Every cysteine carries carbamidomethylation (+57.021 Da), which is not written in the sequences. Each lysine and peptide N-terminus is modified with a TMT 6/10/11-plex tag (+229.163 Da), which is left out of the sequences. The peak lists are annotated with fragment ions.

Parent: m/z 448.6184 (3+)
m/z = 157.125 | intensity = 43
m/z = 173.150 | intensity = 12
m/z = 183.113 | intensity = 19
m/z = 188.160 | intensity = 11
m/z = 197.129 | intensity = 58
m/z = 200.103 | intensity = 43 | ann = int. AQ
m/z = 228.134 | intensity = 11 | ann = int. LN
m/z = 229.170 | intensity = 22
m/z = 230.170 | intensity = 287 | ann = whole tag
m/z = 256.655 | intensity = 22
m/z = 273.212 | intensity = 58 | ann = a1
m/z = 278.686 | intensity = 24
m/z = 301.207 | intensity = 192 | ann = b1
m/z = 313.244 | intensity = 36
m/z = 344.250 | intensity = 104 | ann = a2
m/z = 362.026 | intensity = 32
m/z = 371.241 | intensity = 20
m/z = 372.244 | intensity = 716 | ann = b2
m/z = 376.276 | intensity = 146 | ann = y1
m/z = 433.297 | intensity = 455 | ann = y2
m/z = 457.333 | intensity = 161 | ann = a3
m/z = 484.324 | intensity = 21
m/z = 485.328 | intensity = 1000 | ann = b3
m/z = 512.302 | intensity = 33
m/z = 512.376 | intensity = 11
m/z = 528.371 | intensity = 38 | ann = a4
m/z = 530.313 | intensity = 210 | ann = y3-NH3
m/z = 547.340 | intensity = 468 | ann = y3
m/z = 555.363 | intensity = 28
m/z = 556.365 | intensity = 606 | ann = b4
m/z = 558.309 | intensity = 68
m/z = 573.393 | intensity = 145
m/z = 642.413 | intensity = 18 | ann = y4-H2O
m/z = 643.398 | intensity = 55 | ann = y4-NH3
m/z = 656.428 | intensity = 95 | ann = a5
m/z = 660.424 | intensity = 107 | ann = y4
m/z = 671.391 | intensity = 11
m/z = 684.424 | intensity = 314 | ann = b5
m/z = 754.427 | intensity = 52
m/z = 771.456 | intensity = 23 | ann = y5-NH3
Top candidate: AAIAQLNGK, 99%
Chemical formula: C54[13C]8H108N14[15N]2O16
Calculated mass: 1342.8338 Da
Matched intensity: 88%
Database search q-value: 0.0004
Protein: RNA-binding protein 14 (RBM14, Q96PK6)
Location: 127-135
Species: Homo sapiens
Neutral mass: 1342.833 Da

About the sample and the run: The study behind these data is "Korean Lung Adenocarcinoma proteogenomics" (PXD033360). The sample was obtained from Homo sapiens. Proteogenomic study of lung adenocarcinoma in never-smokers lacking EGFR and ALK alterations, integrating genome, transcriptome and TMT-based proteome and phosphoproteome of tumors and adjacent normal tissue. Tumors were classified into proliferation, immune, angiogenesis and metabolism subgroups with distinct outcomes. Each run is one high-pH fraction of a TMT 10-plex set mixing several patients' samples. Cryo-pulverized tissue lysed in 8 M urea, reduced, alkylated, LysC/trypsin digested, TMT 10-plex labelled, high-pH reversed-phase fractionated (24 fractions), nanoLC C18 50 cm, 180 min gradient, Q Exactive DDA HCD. Recorded for this sample: material: lung tissue; clinical group: never-smoker lung adenocarcinoma without EGFR or ALK alteration; extract: tryptic peptides, high-pH reversed-phase fraction, global proteome; fraction: 20. Digestion enzyme: trypsin. Fragmentation was carried out by HCD, with Q Exactive as the instrument.